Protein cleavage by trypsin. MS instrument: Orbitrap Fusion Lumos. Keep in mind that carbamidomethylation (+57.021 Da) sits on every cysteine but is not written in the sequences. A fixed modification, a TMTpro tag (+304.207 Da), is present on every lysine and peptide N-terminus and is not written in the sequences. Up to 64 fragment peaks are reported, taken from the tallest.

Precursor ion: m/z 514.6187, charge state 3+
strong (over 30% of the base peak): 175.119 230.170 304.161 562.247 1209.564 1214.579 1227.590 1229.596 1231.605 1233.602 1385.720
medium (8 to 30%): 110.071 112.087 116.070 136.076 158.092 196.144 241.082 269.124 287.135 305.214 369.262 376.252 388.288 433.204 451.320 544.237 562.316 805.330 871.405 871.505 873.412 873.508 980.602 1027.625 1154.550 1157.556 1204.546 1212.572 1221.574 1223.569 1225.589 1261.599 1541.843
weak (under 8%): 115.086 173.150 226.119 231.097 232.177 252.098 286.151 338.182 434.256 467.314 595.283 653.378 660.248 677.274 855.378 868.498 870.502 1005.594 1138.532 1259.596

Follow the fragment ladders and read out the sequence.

Precursor record: m/z 514.6187 | charge 3+ | neutral mass 1540.834 Da.

We read the y series from the C-terminus, starting from water plus a proton (19.018):
y1 175.119: +156.101 = R
y2 304.161: +129.042 = E
y3 433.204: +129.043 = E
y4 562.247: +129.043 = E
y5 677.274: +115.027 = D
y6 805.330: +128.056 = Q
Step from the final y ion to the whole peptide (MH+): 736.51 = K(+304.21) with the terminal +304.21

The peptide comes out as KQDEEER, calculated mass 1540.834 Da.

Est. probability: 99%
Fragment annotation: 112.087 R-NH3 immonium; 158.092 y1-NH3; 175.119 y1; 286.151 y2-H2O; 287.135 y2-NH3; 304.161 y2; 305.214 cleaved tag; 369.262 b1 2+; 433.204 y3; 544.237 y4-H2O; 562.247 y4; 660.248 y5-NH3; 677.274 y5; 805.330 y6; 980.602 b3; 1541.843 precursor